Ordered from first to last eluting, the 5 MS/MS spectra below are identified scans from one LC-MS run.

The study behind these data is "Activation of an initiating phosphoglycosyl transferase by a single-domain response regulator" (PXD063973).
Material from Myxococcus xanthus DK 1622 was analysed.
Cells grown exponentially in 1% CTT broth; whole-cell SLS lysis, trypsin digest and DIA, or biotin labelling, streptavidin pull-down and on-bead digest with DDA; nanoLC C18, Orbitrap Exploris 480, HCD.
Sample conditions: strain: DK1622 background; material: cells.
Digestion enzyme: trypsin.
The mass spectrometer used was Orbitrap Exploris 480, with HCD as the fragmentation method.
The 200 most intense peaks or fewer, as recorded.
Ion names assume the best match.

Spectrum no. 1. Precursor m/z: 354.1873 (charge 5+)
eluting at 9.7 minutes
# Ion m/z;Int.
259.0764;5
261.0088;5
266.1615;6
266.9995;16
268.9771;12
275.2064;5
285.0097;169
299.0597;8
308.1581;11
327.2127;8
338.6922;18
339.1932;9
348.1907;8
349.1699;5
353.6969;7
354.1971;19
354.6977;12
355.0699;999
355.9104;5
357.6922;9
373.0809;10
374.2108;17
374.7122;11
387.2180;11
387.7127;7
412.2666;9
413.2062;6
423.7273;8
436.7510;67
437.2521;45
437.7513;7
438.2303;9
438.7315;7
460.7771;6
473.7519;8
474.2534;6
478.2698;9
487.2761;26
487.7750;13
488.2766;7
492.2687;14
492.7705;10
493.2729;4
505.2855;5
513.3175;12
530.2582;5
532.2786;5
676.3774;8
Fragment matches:
- y_2, 275.21
- y_5²⁺, 338.69
- y_5²⁺ iso1, 339.19
- y_6²⁺, 374.21
- y_6²⁺ iso1, 374.71
- y_3, 412.27
- b_4-H2O, 413.21
- y_4, 513.32
- y_5, 676.38
Candidates, best first:
- ETISQKGEFAYTHKK (good)
Formula: C79H123N21O25
Source protein: Elongation factor G 1 (fusA1, Q1D9P5)
Precursor neutral mass: 1765.900 Da

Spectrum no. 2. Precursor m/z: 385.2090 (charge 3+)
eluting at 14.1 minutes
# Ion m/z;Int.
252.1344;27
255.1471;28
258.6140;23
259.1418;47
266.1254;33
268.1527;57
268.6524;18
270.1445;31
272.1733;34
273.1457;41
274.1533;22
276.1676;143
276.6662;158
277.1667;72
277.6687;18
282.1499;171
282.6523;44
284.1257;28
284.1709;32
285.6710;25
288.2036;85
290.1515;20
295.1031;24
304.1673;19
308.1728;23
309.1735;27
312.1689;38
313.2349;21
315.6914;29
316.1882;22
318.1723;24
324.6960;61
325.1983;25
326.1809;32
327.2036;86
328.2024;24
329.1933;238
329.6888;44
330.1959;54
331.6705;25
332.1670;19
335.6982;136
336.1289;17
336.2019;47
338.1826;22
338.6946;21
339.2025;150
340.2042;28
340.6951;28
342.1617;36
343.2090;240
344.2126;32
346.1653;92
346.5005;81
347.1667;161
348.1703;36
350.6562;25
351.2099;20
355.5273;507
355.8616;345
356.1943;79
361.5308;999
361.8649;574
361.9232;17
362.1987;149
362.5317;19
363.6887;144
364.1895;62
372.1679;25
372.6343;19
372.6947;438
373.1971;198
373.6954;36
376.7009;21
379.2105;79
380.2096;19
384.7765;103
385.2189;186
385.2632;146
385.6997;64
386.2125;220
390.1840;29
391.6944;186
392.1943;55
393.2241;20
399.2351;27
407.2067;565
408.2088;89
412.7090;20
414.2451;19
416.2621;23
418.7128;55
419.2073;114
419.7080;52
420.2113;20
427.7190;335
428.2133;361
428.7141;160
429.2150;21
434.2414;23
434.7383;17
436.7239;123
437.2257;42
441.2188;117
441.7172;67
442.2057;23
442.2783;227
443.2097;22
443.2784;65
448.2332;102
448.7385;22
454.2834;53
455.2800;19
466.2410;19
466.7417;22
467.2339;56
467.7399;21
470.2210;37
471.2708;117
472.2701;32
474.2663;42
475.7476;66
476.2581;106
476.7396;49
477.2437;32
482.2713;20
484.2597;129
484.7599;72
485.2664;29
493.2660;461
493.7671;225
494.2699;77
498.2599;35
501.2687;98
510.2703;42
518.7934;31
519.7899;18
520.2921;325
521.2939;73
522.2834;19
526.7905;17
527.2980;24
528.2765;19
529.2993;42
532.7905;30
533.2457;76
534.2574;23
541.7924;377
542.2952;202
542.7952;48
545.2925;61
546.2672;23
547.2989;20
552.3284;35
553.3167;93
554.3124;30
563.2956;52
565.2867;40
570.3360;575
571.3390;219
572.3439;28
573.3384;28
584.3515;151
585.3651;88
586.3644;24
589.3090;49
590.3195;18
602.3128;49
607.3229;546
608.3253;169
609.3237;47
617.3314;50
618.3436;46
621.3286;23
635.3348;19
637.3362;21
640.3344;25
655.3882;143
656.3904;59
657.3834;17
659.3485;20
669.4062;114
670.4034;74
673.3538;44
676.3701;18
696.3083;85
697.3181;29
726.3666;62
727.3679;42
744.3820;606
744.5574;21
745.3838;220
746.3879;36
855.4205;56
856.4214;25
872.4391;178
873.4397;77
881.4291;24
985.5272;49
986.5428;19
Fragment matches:
- y_4-NH3²⁺, 252.13
- y_2-NH3, 259.14
- internal QH, 266.13
- b_5²⁺, 274.15
- y_2, 276.17
- y_5²⁺, 304.17
- internal HSL, 338.18
- internal PLQ, 339.20
- internal PLQ iso1, 340.20
- y_9³⁺, 361.53
- y_9³⁺ iso1, 361.86
- y_9³⁺ iso2, 362.20
- y_9³⁺ iso3, 362.53
- y_6-H2O²⁺, 363.69
- y_6-H2O²⁺ iso1, 364.19
- y_6²⁺, 372.69
- y_6²⁺ iso1, 373.20
- y_6²⁺ iso2, 373.70
- prec-H2O³⁺, 379.21
- y_3-NH3, 390.18
- y_3, 407.21
- y_3 iso1, 408.21
- y_7-H2O²⁺, 427.72
- y_7-NH3²⁺, 428.21
- y_7-NH3²⁺ iso1, 428.71
- y_7-NH3²⁺ iso2, 429.22
- y_7²⁺, 436.72
- y_7²⁺ iso1, 437.23
- internal LQHS, 466.24
- internal PLQH, 476.26
- y_8-H2O²⁺, 484.26
- y_8-H2O²⁺ iso1, 484.76
- y_8-H2O²⁺ iso2, 485.27
- y_8²⁺, 493.27
- y_8²⁺ iso1, 493.77
- y_8²⁺ iso2, 494.27
- y_4, 520.29
- y_4 iso1, 521.29
- y_9-H2O²⁺, 532.79
- y_9²⁺, 541.79
- y_9²⁺ iso1, 542.30
- y_9²⁺ iso2, 542.80
- b_5, 547.30
- internal PLQHS, 563.30
- y_5-H2O, 589.31
- y_5, 607.32
- y_5 iso1, 608.33
- y_5 iso2, 609.32
- y_6-H2O, 726.37
- y_6-H2O iso1, 727.37
- y_6, 744.38
- y_6 iso1, 745.38
- y_6 iso2, 746.39
- y_7-NH3, 855.42
- y_7-NH3 iso1, 856.42
- y_7, 872.44
- y_7 iso1, 873.44
- y_8, 985.53
Candidates, best first:
- APLQHSLMTR (firm)
Formula: C49H84N16O14S
Source protein: Aspartate--tRNA(Asp/Asn) ligase (aspS, Q1D3C3)
Precursor neutral mass: 1152.605 Da

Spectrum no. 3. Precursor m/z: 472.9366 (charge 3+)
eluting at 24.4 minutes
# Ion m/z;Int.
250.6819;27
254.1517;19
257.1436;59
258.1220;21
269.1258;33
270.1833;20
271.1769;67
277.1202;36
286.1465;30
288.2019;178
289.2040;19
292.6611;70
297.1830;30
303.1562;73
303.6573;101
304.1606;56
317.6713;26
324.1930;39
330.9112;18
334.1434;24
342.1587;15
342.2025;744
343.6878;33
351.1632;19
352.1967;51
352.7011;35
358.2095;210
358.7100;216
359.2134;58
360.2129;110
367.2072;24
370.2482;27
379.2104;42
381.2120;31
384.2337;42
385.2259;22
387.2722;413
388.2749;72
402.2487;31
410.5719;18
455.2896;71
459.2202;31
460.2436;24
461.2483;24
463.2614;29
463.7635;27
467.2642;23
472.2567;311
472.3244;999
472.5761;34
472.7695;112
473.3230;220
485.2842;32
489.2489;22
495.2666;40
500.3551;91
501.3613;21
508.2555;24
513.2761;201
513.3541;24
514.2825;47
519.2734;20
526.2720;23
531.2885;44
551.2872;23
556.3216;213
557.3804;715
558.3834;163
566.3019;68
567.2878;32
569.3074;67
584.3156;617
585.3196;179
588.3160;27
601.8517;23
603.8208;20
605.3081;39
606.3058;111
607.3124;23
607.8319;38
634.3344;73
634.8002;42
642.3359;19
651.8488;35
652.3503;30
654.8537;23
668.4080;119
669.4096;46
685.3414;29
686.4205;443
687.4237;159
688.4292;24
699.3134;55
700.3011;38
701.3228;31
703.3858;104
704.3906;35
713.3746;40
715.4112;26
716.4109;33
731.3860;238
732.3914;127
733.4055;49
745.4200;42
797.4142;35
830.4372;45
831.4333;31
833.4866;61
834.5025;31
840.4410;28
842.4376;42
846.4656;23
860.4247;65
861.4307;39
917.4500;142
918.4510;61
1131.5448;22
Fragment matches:
- y_4²⁺, 250.68
- b_4²⁺, 257.14
- b_2-NH3, 269.13
- internal GIV, 270.18
- y_2-NH3, 271.18
- internal FE, 277.12
- b_2, 286.15
- y_2, 288.20
- y_2 iso1, 289.20
- b_5²⁺, 292.66
- b_3-H2O, 367.21
- y_3-NH3, 370.25
- internal RVQ, 384.23
- b_3, 385.23
- y_3, 387.27
- y_3 iso1, 388.27
- b_8²⁺, 459.22
- prec-NH3³⁺, 467.26
- a_4, 485.28
- b_4-H2O, 495.27
- y_4, 500.36
- y_4 iso1, 501.36
- b_4, 513.28
- b_4 iso1, 514.28
- a_5, 556.32
- y_5, 557.38
- y_5 iso1, 558.38
- b_5-H2O, 566.30
- b_5-NH3, 567.29
- b_5, 584.32
- b_5 iso1, 585.32
- y_6-H2O, 668.41
- y_6-H2O iso1, 669.41
- y_6, 686.42
- y_6 iso1, 687.42
- y_6 iso2, 688.43
- a_6, 703.39
- a_6 iso1, 704.39
- b_6-H2O, 713.37
- b_6, 731.39
- b_6 iso1, 732.39
- y_7, 833.49
- b_7, 860.42
- b_7 iso1, 861.43
- b_8, 917.45
- b_8 iso1, 918.45
Candidates, best first:
- ERVQAFEGIVIR (firm)
Formula: C63H105N19O18
Source protein: Large ribosomal subunit protein bL19 (rplS, Q1D6I1)
Precursor neutral mass: 1415.788 Da

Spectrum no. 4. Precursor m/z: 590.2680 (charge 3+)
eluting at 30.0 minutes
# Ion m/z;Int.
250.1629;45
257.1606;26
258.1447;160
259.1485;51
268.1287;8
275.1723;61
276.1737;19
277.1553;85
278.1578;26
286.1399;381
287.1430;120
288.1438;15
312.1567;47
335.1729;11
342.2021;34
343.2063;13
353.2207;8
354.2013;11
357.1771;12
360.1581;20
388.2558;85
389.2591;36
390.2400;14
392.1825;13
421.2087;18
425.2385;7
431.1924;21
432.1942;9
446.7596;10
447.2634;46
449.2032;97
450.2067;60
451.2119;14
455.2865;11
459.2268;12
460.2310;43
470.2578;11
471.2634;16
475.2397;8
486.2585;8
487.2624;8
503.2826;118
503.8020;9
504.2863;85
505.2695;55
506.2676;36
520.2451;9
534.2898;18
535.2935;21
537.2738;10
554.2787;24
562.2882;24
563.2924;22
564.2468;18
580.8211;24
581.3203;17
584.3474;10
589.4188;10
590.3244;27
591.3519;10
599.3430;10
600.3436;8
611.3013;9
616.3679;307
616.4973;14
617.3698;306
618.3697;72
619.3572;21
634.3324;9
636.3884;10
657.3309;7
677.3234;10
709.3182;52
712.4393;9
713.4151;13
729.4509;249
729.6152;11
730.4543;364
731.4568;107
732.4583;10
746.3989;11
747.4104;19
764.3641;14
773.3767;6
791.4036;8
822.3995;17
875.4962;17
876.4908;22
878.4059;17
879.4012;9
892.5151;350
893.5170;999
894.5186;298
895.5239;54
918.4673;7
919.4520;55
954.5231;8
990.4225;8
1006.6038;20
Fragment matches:
- y_3, 335.17
- y_8-NH3²⁺, 431.19
- y_5, 564.25
- y_6, 677.32
- y_7, 764.36
- y_8, 878.41
- y_9-NH3, 990.42
Candidates, best first:
- TVLMDAMENSLDNGMK (good)
Formula: C71H121N19O27S3
Source protein: Fic family protein (MXAN_2985, Q1D829)
Precursor neutral mass: 1767.782 Da

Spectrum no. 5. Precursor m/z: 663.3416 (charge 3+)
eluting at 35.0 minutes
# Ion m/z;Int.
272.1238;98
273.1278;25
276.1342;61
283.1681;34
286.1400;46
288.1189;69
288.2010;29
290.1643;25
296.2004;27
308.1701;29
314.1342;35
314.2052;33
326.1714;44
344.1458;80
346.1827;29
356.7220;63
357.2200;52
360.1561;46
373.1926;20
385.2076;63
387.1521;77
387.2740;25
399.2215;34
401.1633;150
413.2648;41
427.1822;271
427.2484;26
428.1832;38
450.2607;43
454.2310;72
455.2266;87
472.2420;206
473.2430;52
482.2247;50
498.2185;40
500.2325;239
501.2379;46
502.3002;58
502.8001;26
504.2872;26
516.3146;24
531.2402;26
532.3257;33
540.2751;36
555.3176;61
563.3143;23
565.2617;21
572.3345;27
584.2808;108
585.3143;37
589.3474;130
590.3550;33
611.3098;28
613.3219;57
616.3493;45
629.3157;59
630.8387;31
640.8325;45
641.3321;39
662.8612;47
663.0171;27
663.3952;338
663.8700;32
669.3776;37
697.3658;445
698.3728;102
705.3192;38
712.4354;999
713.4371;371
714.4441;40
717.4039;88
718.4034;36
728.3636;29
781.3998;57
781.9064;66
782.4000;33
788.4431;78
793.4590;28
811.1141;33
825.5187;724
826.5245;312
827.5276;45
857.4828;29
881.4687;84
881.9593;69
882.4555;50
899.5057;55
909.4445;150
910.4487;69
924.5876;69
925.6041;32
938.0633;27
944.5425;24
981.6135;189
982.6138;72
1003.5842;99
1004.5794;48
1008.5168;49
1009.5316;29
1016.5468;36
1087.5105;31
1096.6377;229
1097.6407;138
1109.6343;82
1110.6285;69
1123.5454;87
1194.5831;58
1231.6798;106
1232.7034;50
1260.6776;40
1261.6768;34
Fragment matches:
- b_3, 288.12
- b_5-H2O, 454.23
- b_5, 472.24
- b_5 iso1, 473.24
- y_4, 532.33
- y_5, 589.35
- y_5 iso1, 590.36
- y_11²⁺, 630.84
- y_6, 717.40
- y_6 iso1, 718.40
- b_7, 728.36
- y_7, 788.44
- y_9, 1016.55
- b_10, 1087.51
- y_11, 1260.68
- y_11 iso1, 1261.68
Candidates, best first:
- SEALAQQPFDLAQGPLFR (good)
Formula: C90H138N24O27
Source protein: Non-ribosomal peptide synthase MxaA (MXAN_4525, Q1D3T0)
Precursor neutral mass: 1987.003 Da
Likely interfering peptide: DLDGVLPVEVLR, charge 2, m/z 662.88; its peaks: b_3 344.15, y_3 387.27, y_4 516.31, b_6 613.32, y_6 712.44, y_7 825.52, y_8 924.59, y_9 981.61, y_10 1096.64